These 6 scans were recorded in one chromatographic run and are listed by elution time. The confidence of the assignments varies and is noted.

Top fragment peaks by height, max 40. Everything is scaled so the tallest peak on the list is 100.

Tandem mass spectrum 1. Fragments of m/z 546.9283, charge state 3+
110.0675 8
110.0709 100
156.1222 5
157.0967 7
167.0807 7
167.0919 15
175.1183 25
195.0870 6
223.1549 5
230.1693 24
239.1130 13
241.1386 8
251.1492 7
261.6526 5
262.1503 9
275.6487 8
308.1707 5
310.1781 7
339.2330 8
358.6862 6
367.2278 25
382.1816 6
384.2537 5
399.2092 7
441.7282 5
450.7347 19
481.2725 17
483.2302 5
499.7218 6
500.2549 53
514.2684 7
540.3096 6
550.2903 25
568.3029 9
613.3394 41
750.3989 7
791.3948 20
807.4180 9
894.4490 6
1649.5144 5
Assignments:
175.1183 y1
262.1503 y2
399.2092 y3
500.2549 y4
613.3394 y5
750.3989 y6
807.4180 y7
894.4490 y8
367.2278 b1
481.2725 b2
241.1386 b2 2+
382.1816 y3-NH3
483.2302 y4-NH3
550.2903 b3-H3PO4
275.6487 b3-H3PO4 2+
791.3948 b6-H3PO4
339.2330 a1
514.2684 parent-H3PO4 3+
167.0919 internal GH-CO
195.0870 internal GH
223.1549 internal HL-CO
239.1130 internal TH
251.1492 internal HL
308.1707 internal GHL
110.0709 imm. H
230.1693 tag ion
Sequence: [+229.1629]-HNS[+79.9663]PSGHLTHSR - 0.90 or [+229.1629]-HNSPS[+79.9663]GHLTHSR - 0.05
Localization is not certain.
Matched intensity: 82%; Order not fixed by the main ion series: S3-P4

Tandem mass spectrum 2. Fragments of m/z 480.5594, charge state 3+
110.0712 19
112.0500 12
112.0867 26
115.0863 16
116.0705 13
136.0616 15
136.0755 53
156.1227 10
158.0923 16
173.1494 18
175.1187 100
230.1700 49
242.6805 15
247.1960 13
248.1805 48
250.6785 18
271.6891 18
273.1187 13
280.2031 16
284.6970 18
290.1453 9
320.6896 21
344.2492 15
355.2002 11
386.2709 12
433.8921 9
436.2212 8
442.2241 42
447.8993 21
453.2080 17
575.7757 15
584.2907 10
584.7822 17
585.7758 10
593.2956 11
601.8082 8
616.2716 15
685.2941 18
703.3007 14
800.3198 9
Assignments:
175.1187 y1
290.1453 y2
453.2080 y3
616.2716 y4
386.2709 b1
271.6891 b2 2+
158.0923 y1-NH3
273.1187 y2-NH3
685.2941 y5-H3PO4
800.3198 y6-H3PO4
320.6896 b3-NH3 2+
584.2907 b7-H3PO4 2+
447.8993 parent-H3PO4 3+
112.0867 imm. R-NH3
136.0755 imm. Y
230.1700 tag ion
Sequence: [+229.1629]-RRDS[+79.9663]YYDR - 0.99
Matched intensity: 51%; Order not fixed by the main ion series: D3-S4

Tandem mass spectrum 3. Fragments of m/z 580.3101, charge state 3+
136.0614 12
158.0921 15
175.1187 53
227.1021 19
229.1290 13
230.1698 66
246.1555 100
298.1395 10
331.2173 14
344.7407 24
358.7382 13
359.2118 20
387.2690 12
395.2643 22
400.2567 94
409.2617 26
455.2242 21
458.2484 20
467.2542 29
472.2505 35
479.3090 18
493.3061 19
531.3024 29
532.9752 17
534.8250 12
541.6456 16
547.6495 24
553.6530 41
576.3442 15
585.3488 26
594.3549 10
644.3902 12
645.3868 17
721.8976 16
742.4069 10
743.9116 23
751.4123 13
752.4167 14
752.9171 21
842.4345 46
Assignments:
175.1187 y1
246.1555 y2
472.2505 y4
842.4345 y8
359.2118 b1
358.7382 b2 2+
158.0921 y1-NH3
229.1290 y2-NH3
455.2242 y4-NH3
400.2567 b3-H3PO4 2+
534.8250 b6-H3PO4 2+
585.3488 b7-H3PO4 2+
331.2173 a1
547.6495 parent-H3PO4 3+
227.1021 internal PE
298.1395 internal PEA
230.1698 tag ion
Sequence: [+229.1629]-EK[+229.1629]T[+79.9663]PATTPEAR - 0.95
Matched intensity: 57%; Order not fixed by the main ion series: P4-T7, P8-E9

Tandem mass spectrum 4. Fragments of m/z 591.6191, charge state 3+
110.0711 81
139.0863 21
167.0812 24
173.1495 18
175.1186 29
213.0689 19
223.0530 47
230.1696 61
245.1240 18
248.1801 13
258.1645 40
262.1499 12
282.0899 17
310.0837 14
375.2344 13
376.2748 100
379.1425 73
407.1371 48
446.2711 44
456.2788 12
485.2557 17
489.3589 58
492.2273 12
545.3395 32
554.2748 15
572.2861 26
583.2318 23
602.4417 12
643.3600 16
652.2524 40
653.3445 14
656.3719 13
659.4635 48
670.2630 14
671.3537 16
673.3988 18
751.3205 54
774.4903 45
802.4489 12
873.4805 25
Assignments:
175.1186 y1
262.1499 y2
375.2344 y3
446.2711 y4
545.3395 y5
673.3988 y6
873.4805 y8
583.2318 b3
670.2630 b4
245.1240 y2-NH3
656.3719 y6-NH3
485.2557 b3-H3PO4
572.2861 b4-H3PO4
652.2524 b4-H2O
671.3537 b5-H3PO4
751.3205 b5-H2O
230.1696 tag ion
Sequence: [+229.1629]-S[+79.9663]ADSVMAEQVALSR - 0.99
Matched intensity: 37%; Order not fixed by the main ion series: S1-D3, V5-M6, A7-E8

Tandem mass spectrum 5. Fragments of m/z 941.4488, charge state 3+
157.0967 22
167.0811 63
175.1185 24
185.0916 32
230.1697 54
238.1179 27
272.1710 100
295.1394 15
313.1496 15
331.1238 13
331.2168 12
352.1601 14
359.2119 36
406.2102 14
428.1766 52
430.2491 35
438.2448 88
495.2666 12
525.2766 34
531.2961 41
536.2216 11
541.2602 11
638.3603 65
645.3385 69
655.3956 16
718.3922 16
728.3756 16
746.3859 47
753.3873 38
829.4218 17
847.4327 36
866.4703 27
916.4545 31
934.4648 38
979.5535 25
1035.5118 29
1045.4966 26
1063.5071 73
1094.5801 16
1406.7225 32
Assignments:
175.1185 y1
272.1710 y2
536.2216 y4
359.2119 b1
430.2491 b2
531.2961 b3
645.3385 b4
746.3859 b5
847.4327 b6
934.4648 b7
1063.5071 b8
438.2448 y4-H3PO4
525.2766 y5-H3PO4
638.3603 y6-H3PO4
753.3873 y7-H3PO4
866.4703 y8-H3PO4
979.5535 y9-H3PO4
1094.5801 y10-H3PO4
1406.7225 y13-H3PO4
728.3756 b5-H2O
829.4218 b6-H2O
916.4545 b7-H2O
1045.4966 b8-H2O
331.2168 a1
718.3922 a5
1035.5118 a8
157.0967 internal PS-CO
167.0811 internal PS-H2O
185.0916 internal PS
295.1394 internal PSQ-H2O
313.1496 internal PSQ
331.1238 internal SQD
428.1766 internal PSQD
541.2602 internal PSQDL
230.1697 tag ion
Sequence: [+229.1629]-EATNTTSEPSAPSQDLLDLSPS[+79.9663]PR - 0.99
Matched intensity: 94%; Order not fixed by the main ion series: P9-S20, P21-S22

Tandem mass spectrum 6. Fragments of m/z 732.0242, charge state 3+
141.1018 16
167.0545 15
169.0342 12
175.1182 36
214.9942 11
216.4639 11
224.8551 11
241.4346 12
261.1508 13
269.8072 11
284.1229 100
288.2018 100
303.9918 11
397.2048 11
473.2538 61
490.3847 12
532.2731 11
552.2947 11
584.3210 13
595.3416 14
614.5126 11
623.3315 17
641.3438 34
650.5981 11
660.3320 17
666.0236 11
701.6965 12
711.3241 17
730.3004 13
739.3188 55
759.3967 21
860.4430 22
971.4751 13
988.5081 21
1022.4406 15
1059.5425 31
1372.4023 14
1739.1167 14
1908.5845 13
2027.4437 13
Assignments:
175.1182 y1
288.2018 y2
532.2731 y4
660.3320 y5
759.3967 y6
860.4430 y7
988.5081 y8
1059.5425 y9
739.3188 b5
1022.4406 b8
971.4751 y8-NH3
473.2538 b3-H3PO4
641.3438 b5-H3PO4
711.3241 a5
284.1229 internal PAD
397.2048 internal PADI
Sequence: [+229.1629]-SSS[+79.9663]PAPADIAQTVQEDLR - 0.70 or [+229.1629]-SS[+79.9663]SPAPADIAQTVQEDLR - 0.20 or [+229.1629]-S[+79.9663]SSPAPADIAQTVQEDLR - 0.05
Localization is not certain.

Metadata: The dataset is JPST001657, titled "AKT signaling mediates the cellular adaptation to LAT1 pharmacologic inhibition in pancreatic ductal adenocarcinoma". Species sampled: Homo sapiens. The study asks how pancreatic cancer cells adapt to pharmacologic inhibition of the amino acid transporter LAT1. MIA PaCa-2 cells were treated with the LAT1 inhibitor JPH203, and a second experiment combined it with the AKT inhibitor MK-2206. Each experiment is one TMT-multiplexed set: the phosphoproteomics set was enriched by IMAC and run as several fractions, and the combination set was run as two runs. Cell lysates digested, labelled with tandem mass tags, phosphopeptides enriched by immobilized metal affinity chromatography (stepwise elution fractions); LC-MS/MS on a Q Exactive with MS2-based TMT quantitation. Protease: trypsin. The instrument used was Q Exactive.